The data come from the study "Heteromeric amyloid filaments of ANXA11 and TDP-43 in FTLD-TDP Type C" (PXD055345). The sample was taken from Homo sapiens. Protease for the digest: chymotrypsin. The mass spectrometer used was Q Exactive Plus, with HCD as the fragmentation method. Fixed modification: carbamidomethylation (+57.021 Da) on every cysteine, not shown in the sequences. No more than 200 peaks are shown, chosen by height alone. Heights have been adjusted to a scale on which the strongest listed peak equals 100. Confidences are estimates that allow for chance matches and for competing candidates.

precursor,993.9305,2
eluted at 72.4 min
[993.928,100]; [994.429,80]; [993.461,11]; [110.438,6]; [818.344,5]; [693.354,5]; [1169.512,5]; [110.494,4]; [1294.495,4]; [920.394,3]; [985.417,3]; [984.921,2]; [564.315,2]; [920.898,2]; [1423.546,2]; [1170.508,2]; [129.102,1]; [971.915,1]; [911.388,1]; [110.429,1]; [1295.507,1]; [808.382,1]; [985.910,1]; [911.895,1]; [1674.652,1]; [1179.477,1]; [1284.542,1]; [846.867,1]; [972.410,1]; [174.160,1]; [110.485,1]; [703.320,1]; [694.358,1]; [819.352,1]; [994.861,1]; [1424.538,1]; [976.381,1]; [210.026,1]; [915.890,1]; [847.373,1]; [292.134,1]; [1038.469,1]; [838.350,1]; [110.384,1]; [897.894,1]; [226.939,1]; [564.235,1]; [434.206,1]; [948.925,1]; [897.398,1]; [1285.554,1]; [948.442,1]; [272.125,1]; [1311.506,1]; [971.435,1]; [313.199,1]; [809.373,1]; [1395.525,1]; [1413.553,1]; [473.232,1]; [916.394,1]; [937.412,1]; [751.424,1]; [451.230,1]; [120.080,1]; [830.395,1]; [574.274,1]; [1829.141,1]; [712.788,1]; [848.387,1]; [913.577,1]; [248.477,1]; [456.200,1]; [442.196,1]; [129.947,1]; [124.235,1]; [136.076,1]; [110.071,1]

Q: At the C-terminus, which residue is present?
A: It is phenylalanine (F).

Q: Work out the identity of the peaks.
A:
m/z 993.928: precursor(2+)
m/z 994.429: precursor(2+) isotope
m/z 818.344: b7
m/z 693.354: y5
m/z 1169.512: y9
m/z 1294.495: b11
m/z 920.394: y7-NH3
m/z 985.417: precursor-H2O(2+) isotope
m/z 984.921: precursor-H2O(2+)
m/z 564.315: y4
m/z 1423.546: b12
m/z 1170.508: y9 isotope
m/z 129.102: a2
m/z 911.388: b15(2+)
m/z 1295.507: b11 isotope
m/z 808.382: y6
m/z 985.910: precursor-H2O(2+) 2nd isotope
m/z 911.895: b15(2+) isotope
m/z 1674.652: y13
m/z 1179.477: b10
m/z 1284.542: y10
m/z 846.867: b14(2+)
m/z 703.320: b6
m/z 694.358: y5 isotope
m/z 819.352: b7 isotope
m/z 1424.538: b12 isotope
m/z 915.890: y14(2+)
m/z 847.373: b14(2+) isotope
m/z 1038.469: y8
m/z 838.350: b14-NH3(2+)
m/z 434.206: y3-NH3
m/z 1285.554: y10 isotope
m/z 313.199: b3
m/z 473.232: b4
m/z 916.394: y14(2+) isotope
m/z 937.412: y7
m/z 451.230: y3
m/z 120.080: F immonium
m/z 574.274: b5
m/z 456.200: b4-NH3

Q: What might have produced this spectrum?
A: {"VGRCTEDMTEDELREF": 0.99}